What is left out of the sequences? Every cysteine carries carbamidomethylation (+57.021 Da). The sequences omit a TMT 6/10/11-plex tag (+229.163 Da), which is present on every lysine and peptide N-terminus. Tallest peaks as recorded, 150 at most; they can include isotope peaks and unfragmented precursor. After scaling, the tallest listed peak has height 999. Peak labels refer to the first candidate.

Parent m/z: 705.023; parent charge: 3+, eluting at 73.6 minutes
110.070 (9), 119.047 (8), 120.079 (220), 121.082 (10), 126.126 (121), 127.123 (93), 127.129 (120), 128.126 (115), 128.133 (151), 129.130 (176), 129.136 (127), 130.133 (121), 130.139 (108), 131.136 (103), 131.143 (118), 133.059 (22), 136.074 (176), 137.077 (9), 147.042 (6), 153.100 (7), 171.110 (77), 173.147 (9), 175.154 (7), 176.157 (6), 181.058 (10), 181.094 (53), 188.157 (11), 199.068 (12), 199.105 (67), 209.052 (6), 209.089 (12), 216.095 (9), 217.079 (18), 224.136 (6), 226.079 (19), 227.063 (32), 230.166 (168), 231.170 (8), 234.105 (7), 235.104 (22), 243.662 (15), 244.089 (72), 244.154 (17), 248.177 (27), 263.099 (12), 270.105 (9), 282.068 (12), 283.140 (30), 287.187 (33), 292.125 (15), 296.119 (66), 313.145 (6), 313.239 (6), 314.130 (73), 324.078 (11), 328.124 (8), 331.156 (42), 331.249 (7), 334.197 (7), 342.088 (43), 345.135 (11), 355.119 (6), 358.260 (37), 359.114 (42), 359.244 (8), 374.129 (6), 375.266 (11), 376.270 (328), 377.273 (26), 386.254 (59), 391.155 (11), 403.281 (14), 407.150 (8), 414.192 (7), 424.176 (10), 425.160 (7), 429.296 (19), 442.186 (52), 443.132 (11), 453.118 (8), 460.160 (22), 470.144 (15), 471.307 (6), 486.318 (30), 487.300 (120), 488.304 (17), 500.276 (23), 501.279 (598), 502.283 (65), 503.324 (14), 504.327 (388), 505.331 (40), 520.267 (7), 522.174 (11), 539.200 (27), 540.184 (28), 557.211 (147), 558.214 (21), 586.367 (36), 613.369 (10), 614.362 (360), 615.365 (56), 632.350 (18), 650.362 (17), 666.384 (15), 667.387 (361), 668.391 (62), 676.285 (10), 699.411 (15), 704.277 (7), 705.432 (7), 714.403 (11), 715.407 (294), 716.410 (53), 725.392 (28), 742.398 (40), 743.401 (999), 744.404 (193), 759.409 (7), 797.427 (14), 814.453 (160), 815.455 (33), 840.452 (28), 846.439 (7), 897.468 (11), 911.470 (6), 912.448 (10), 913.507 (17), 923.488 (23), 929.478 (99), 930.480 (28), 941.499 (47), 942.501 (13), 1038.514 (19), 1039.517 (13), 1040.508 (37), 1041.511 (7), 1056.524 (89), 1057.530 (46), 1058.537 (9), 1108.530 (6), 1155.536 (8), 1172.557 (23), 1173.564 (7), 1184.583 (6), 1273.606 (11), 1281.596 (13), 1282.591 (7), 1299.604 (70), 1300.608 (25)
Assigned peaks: {"376.270": "y1+ +K", "504.327": "y2+ +Q", "667.387": "y3+ +Y", "334.197": "y3++", "814.453": "y4+ +F", "929.478": "y5+ +D", "1172.557": "y7+ +DQ", "1273.606": "y8+ +T", "287.187": "b1+ +G", "386.254": "b2+ +V", "501.279": "b3+ +D", "614.362": "b4+ +L", "743.401": "b5+ +E", "840.452": "b6+ +P", "941.499": "b7+ +T", "1056.524": "b8+ +D", "1184.583": "b9+ +Q", "1299.604": "b10+ +D", "359.244": "y1-NH3+", "486.318": "y2-H2O+", "487.300": "y2-NH3+", "244.154": "y2-NH3++", "650.362": "y3-NH3+", "797.427": "y4-NH3+", "911.470": "y5-H2O+", "912.448": "y5-NH3+", "1040.508": "y6-NH3+", "520.267": "y6-H2O++", "1155.536": "y7-NH3+", "725.392": "b5-H2O+", "923.488": "b7-H2O+", "1038.514": "b8-H2O+", "1281.596": "b10-H2O+", "358.260": "a2+", "586.367": "a4+", "715.407": "a5+", "913.507": "a7+", "171.110": "int PT-CO", "181.094": "int PT-H2O", "199.068": "int TD-H2O", "199.105": "int PT", "216.095": "int DQ-CO", "217.079": "int TD", "235.104": "int DF-CO", "244.089": "int DQ", "263.099": "int DF", "292.125": "int YQ", "296.119": "int PTD-H2O", "314.130": "int PTD", "345.135": "int TDQ", "359.114": "int DQD", "391.155": "int QDF", "442.186": "int PTDQ", "460.160": "int TDQD", "557.211": "int PTDQD", "704.277": "int PTDQDF", "120.079": "F immonium", "136.074": "Y immonium", "230.166": "cleaved tag", "126.126": "reporter ion", "127.123": "reporter ion", "127.129": "reporter ion", "128.126": "reporter ion", "128.133": "reporter ion", "129.130": "reporter ion", "129.136": "reporter ion", "130.133": "reporter ion", "130.139": "reporter ion", "131.136": "reporter ion", "131.143": "reporter ion", "121.082": "F immonium M+1", "137.077": "Y immonium M+1", "231.170": "cleaved tag M+1", "377.273": "y1+ M+1", "488.304": "y2-NH3+ M+1", "502.283": "b3+ M+1", "505.331": "y2+ M+1", "558.214": "int PTDQD M+1", "615.365": "b4+ M+1", "668.391": "y3+ M+1", "716.410": "a5+ M+1", "744.404": "b5+ M+1", "815.455": "y4+ M+1", "930.480": "y5+ M+1", "942.501": "b7+ M+1", "1039.517": "b8-H2O+ M+1", "1041.511": "y6-NH3+ M+1", "1057.530": "b8+ M+1", "1058.537": "b8+ M+2", "1173.564": "y7+ M+1", "1282.591": "b10-H2O+ M+1", "1300.608": "b10+ M+1"}
Peptide call: GVDLEPTDQDFYQK, probability 99%
Modified residues: only the fixed ones | Matched intensity: 91% | Bonds covered: 13 of 13 | Source protein: G protein-coupled receptor kinase 6 (Grk6, O70293) | Protein positions: 488-501 | Taxon: Mus musculus | Observed mass: 2112.047 Da

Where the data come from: The biological source of the sample is Mus musculus. Sample details: run type: fraction series; material: striatum; mixed conditions: vehicle + L-dopa and sitagliptin + L-dopa; fraction: fraction 07. The proteins had been digested by trypsin. Which instrument and fragmentation? Orbitrap Exploris 240 and HCD.